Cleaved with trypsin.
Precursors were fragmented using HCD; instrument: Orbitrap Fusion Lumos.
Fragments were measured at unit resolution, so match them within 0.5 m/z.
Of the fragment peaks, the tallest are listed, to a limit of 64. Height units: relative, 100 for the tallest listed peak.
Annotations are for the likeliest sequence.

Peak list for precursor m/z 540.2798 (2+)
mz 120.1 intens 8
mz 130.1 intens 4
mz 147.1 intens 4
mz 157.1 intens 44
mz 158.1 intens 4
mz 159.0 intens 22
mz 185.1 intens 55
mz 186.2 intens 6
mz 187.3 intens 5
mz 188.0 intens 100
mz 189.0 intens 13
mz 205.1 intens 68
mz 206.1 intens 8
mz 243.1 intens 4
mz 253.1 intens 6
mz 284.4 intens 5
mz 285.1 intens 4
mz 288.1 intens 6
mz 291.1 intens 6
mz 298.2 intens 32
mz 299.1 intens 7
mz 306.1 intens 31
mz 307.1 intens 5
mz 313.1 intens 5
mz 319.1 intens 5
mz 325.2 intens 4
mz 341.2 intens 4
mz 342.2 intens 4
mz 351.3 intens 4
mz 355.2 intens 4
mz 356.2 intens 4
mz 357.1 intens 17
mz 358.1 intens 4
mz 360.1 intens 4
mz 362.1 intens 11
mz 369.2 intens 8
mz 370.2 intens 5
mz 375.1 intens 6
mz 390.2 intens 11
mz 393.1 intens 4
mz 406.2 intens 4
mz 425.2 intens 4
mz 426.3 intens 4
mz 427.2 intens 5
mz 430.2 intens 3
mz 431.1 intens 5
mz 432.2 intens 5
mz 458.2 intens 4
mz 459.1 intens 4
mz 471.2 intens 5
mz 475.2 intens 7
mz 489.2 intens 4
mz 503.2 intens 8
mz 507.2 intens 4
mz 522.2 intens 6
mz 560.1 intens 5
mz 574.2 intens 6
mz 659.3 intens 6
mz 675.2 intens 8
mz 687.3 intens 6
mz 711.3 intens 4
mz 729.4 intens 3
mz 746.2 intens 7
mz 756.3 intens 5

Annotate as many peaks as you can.
mz,ion
120.1,Imm-F
157.1,a2
159.0,Imm-W
185.1,b2
205.1,y1
288.1,y2-H2O
298.2,b3
306.1,y2
341.2,a4
351.3,b4-H2O
369.2,b4
393.1,y3
426.3,b5
687.3,b8
711.3,y7
756.3,b9-H2O

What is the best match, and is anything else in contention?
{"ALLAGGGFSTW": "99%"}